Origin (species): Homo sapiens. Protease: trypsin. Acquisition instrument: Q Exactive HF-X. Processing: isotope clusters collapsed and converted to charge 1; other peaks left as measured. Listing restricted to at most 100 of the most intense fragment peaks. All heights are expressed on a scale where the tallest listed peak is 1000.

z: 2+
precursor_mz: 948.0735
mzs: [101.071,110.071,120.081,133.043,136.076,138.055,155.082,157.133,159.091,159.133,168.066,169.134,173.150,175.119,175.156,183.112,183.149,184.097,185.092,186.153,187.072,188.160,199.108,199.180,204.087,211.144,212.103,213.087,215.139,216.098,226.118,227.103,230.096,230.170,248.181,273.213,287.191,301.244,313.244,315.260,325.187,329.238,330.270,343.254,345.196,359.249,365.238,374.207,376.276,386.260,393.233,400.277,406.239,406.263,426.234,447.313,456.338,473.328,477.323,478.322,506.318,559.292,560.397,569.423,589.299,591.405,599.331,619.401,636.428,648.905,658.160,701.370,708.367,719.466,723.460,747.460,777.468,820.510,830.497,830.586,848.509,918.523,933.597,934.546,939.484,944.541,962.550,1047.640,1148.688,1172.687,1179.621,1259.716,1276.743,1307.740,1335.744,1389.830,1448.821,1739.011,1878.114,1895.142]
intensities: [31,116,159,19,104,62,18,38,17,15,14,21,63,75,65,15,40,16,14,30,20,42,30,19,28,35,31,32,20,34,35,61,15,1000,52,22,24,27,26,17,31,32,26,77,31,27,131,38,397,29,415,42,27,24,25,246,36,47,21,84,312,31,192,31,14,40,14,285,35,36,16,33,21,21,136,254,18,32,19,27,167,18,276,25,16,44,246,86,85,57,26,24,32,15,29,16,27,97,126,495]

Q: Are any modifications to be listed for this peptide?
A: Affirmative: a TMT 6/10/11-plex tag on the N-terminus and a TMT 6/10/11-plex tag on K12.

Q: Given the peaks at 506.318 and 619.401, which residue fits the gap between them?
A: Measured gap 113.083 versus residue mass 113.084: a match to leucine or isoleucine (L/I).

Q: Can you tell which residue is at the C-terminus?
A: Lysine, i.e. K.

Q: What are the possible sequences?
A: [+229.1629]-YLLQTNPLYLAK[+229.1629], probability 99%

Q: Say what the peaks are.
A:
101.071 → immonium Q
136.076 → immonium Y
183.149 → int PL-CO
211.144 → int PL
212.103 → int NP
216.098 → int TN
230.170 → intact tag
325.187 → int NPL
359.249 → y1-NH3
365.238 → a1
374.207 → int PLY
376.276 → y1
393.233 → b1
426.234 → int TNPL
447.313 → y2
478.322 → a2
506.318 → b2
560.397 → y3
591.405 → a3
619.401 → b3
719.466 → a4
723.460 → y4
747.460 → b4
820.510 → a5
830.497 → b5-H2O
848.509 → b5
933.597 → y6
944.541 → b6-H2O
962.550 → b6
1047.640 → y7
1148.688 → y8
1172.687 → b8
1259.716 → y9-NH3
1276.743 → y9
1335.744 → b9
1389.830 → y10
1895.142 → p

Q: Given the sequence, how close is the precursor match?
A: Theory gives m/z 948.0740; the error is then -0.5 ppm.

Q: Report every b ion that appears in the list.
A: b1, b2, b3, b4, b5, b6, b8 and b9.